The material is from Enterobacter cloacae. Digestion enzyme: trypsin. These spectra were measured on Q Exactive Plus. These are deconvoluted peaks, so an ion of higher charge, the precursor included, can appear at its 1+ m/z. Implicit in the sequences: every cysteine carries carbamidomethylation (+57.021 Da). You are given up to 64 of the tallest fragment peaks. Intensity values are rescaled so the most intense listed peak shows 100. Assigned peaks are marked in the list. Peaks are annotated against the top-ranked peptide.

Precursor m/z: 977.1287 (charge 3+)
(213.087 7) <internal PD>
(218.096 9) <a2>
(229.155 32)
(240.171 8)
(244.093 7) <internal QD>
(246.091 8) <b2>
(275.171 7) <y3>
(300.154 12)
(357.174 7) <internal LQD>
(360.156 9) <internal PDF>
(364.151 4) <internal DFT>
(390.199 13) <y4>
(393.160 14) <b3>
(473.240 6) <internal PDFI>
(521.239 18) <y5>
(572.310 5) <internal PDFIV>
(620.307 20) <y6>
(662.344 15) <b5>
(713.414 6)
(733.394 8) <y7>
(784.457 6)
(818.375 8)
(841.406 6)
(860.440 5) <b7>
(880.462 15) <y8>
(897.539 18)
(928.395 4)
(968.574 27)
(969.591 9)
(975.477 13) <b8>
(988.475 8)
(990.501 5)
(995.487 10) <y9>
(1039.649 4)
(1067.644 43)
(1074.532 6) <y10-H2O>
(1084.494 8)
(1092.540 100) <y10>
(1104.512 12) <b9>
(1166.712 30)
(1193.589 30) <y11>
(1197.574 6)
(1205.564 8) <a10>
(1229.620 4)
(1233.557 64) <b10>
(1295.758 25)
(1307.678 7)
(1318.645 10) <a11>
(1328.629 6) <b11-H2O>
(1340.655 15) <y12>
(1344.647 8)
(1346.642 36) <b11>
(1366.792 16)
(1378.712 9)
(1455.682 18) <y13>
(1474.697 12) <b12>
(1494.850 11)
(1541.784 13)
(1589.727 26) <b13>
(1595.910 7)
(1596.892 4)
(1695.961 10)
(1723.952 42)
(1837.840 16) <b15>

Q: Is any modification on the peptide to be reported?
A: Yes. The peptide carries the following: deamidation on N22.

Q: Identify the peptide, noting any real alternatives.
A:
#1 NMFIRPTDEELQDFTPDFIVMN[Deamidated]GAK (prob. 0.99)

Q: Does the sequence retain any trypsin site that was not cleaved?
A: Zero missed sites.

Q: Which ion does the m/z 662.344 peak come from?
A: The ion observed at m/z 662.344 is b5. It represents the first 5 residues (NMFIR), charge 1+.

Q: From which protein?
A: Phosphoenolpyruvate carboxykinase (ATP) (pckA, A0A144KDG9), residues 149 to 173.

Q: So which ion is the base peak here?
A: The ion observed at m/z 1092.540 is y10. It represents the last 10 residues (PDFIVMNGAK), charge 1+.